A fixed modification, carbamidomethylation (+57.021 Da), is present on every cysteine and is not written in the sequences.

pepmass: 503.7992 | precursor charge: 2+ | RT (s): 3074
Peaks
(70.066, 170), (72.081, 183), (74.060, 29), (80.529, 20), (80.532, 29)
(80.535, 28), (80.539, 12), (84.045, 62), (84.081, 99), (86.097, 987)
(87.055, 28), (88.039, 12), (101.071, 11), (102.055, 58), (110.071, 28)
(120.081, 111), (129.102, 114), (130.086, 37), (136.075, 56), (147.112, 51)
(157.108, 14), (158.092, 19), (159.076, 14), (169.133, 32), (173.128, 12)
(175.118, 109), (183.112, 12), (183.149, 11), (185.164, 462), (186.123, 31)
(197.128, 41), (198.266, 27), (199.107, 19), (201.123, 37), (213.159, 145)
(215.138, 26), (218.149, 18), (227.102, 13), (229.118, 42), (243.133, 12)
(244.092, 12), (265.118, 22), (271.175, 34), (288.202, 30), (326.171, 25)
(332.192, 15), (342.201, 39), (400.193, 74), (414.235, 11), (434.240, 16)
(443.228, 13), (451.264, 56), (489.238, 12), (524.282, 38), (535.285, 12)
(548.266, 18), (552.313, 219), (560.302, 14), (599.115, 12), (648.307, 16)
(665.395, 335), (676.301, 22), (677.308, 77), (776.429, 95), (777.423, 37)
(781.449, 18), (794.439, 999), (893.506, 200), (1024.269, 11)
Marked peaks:
72.081 → immonium V
74.060 → immonium T
84.045 → immonium E-H2O
86.097 → immonium L/I
102.055 → immonium E
136.075 → immonium Y
157.108 → y1-H2O
158.092 → y1-NH3
175.118 → y1
185.164 → a2
197.128 → internal LT-H2O
201.123 → internal VE-CO
213.159 → b2
215.138 → internal LT
229.118 → internal VE
243.133 → internal EL
265.118 → internal TY
271.175 → y2-NH3
288.202 → y2
342.201 → b3
434.240 → y3-NH3
451.264 → y3
535.285 → y4-NH3
552.313 → y4
665.395 → y5
776.429 → y6-H2O
794.439 → y6
893.506 → y7
First choice: IVELTYLR (firm, 99%)
Chemical formula: C47H79N11O13
Theoretical neutral mass: 1005.5859 Da
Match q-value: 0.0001
Protein: Ras suppressor protein 1 (A0A5K4FEG8)
Position in protein: 86-93
Species: Schistosoma mansoni
Neutral mass: 1005.584 Da

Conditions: Source species: Schistosoma mansoni. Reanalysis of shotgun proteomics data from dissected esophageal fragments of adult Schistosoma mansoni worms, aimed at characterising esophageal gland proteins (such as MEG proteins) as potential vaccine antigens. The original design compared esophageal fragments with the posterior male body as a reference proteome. Conditions of this sample: material: esophageal fragment of adult worm; time: adult, 45 days after mouse infection. The proteins were cleaved with trypsin. Measurements were performed with Q Exactive HF as the instrument.